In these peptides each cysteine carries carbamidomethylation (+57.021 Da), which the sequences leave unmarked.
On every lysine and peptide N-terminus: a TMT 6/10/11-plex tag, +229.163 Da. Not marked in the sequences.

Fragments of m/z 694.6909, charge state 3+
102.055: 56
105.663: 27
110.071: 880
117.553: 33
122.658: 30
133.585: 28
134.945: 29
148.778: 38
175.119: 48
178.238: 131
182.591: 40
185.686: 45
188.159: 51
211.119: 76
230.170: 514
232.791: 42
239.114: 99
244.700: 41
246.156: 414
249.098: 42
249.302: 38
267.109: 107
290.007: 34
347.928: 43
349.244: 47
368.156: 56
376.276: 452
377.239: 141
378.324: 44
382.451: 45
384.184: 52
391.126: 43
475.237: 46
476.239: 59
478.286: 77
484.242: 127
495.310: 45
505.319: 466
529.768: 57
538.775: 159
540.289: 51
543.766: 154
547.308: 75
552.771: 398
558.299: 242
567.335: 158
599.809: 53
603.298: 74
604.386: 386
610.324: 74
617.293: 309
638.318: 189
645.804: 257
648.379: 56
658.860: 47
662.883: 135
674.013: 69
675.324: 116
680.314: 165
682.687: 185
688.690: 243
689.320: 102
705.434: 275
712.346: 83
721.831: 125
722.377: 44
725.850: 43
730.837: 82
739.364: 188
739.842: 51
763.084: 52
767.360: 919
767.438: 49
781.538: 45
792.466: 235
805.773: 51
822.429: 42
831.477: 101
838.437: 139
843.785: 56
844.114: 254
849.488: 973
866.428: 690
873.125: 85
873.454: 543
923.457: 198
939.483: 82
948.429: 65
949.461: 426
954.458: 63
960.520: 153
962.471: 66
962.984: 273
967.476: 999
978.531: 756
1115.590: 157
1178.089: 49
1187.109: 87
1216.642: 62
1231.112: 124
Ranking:
  FTCQ[Deamidated]VTHEGSTVEK - 99%
Molecular formula: C84[13C]8H146N20[15N]2O30S
Monoisotopic mass: 2081.0505 Da
Share of listed intensity explained: 70%
Cleavages seen: 13 of 13
Precursor neutral mass: 2081.051 Da
Peaks accounted for:
102.055  imm E
110.071  imm H
211.119  internal TH-CO
230.170  intact tag
239.114  internal TH
249.098  internal HE-H2O
267.109  internal HE
349.244  a1+
368.156  internal THE
376.276  y1+
377.239  b1+
391.126  internal TCQ[Deamidated]
478.286  b2+
505.319  y2+
543.766  b7-H2O++
552.771  b7++
558.299  y8++
604.386  y3+
610.324  a3+
617.293  b8++
638.318  b3+
645.804  b9++
680.314  b10-H2O++
688.690  p-H2O+++
689.320  b10++
705.434  y4+
730.837  b11-H2O++
739.364  a4+
739.842  b11++
767.360  b4+
792.466  y5+
831.477  y6-H2O+
838.437  a5+
849.488  y6+
866.428  b5+
939.483  a6+
949.461  b6-H2O+
960.520  y7-H2O+
967.476  b6+
978.531  y7+
1115.590  y8+
1216.642  y9+

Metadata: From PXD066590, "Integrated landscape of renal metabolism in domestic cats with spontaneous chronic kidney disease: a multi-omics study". Sample from Felis catus. Experimental condition: material: kidney medulla. Enzyme used for proteolysis: trypsin. The instrument used was Orbitrap Fusion Lumos.